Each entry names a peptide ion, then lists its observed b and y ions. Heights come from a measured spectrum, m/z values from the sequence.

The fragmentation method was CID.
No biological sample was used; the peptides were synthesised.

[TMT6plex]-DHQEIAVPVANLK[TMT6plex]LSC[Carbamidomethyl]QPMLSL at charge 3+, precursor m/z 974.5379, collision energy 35
  345.197 / 20 "b1"
  370.182 / 30 "b4²⁺"
  426.724 / 30 "b5²⁺"
  462.243 / 140 "b6²⁺"
  463.258 / 20 "y4"
  482.256 / 10 "b2"
  511.777 / 50 "b7²⁺"
  560.311 / 130 "y5"
  609.838 / 10 "b9²⁺"
  610.315 / 20 "b3"
  645.356 / 20 "b10²⁺"
  688.370 / 30 "y6"
  702.378 / 30 "b11²⁺"
  739.357 / 30 "b4"
  758.920 / 90 "b12²⁺"
  759.933 / 30 "y11²⁺"
  848.400 / 30 "y7"
  852.441 / 40 "b5"
  923.478 / 50 "b6"
  935.432 / 30 "y8"
  937.549 / 330 "b13²⁺"
  950.534 / 90 "y15²⁺"
  994.091 / 310 "b14²⁺"
  1022.547 / 210 "b7"
  1037.607 / 230 "b15²⁺"
  1048.517 / 30 "y9"
  1117.622 / 210 "b16²⁺"
  1119.600 / 10 "b8"
  1181.651 / 1000 "b17²⁺"
  1218.668 / 10 "b9"
  1289.705 / 20 "b10"
  1295.698 / 70 "b19²⁺"
  1352.240 / 20 "b20²⁺"
  1405.774 / 20 "y10"

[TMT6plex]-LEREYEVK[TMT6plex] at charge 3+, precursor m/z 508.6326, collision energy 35
  238.176 / 20 "y2²⁺"
  302.697 / 10 "y3²⁺"
  314.703 / 300 "b3²⁺"
  343.254 / 120 "b1"
  376.276 / 840 "y1"
  379.224 / 280 "b4²⁺"
  384.229 / 10 "y4²⁺"
  448.750 / 30 "y5²⁺"
  460.756 / 150 "b5²⁺"
  472.297 / 330 "b2"
  475.344 / 1000 "y2"
  525.277 / 460 "b6²⁺"
  526.801 / 460 "y6²⁺"
  574.811 / 140 "b7²⁺"
  591.322 / 120 "y7²⁺"
  604.387 / 310 "y3"
  628.398 / 20 "b3"
  757.441 / 30 "b4"
  767.450 / 200 "y4"
  896.493 / 90 "y5"
  920.504 / 10 "b5"
  1049.547 / 40 "b6"
  1148.615 / 30 "b7"

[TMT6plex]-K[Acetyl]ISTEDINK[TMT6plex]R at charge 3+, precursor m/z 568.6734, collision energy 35
  175.119 / 20 "y1"
  266.692 / 20 "y2²⁺"
  323.714 / 10 "y3²⁺"
  380.256 / 1000 "y4²⁺"
  400.276 / 90 "b1"
  437.769 / 260 "y5²⁺"
  473.258 / 10 "b6²⁺"
  513.360 / 70 "b2"
  552.814 / 20 "y7²⁺"
  586.822 / 30 "b8²⁺"
  596.330 / 60 "y8²⁺"
  600.392 / 30 "b3"
  652.872 / 160 "y9²⁺"
  701.440 / 30 "b4"
  759.504 / 20 "y4"
  765.451 / 100 "b9²⁺"
  830.482 / 90 "b5"
  945.509 / 440 "b6"

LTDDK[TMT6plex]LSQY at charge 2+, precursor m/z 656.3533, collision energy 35
  215.139 / 20 "b2"
  310.140 / 120 "y2"
  330.166 / 30 "b3"
  397.172 / 130 "y3"
  401.729 / 20 "b5²⁺"
  445.193 / 70 "b4"
  458.271 / 60 "b6²⁺"
  491.774 / 80 "y6²⁺"
  501.787 / 70 "b7²⁺"
  510.256 / 140 "y4"
  549.287 / 140 "y7²⁺"
  565.816 / 1000 "b8²⁺"
  599.811 / 70 "y8²⁺"
  802.451 / 270 "b5"
  867.514 / 70 "y5"
  915.535 / 540 "b6"
  982.541 / 50 "y6"
  1002.567 / 430 "b7"
  1097.568 / 70 "y7"
  1130.625 / 10 "b8"

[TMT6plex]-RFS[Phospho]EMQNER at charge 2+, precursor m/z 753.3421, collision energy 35
  304.162 / 110 "y2"
  339.155 / 10 "y5²⁺"
  386.271 / 470 "b1"
  403.677 / 20 "y6²⁺"
  418.204 / 130 "y3"
  480.714 / 30 "b5²⁺"
  487.176 / 20 "y7²⁺"
  533.340 / 230 "b2"
  544.744 / 50 "b6²⁺"
  546.263 / 240 "y4"
  560.710 / 30 "y8²⁺"
  601.765 / 70 "b7²⁺"
  666.286 / 280 "b8²⁺"
  677.304 / 1000 "y5"
  700.338 / 120 "b3"
  806.346 / 670 "y6"
  829.381 / 310 "b4"
  960.421 / 130 "b5"
  973.344 / 230 "y7"
  1088.480 / 100 "b6"
  1120.413 / 110 "y8"
  1202.523 / 80 "b7"
  1331.565 / 340 "b8"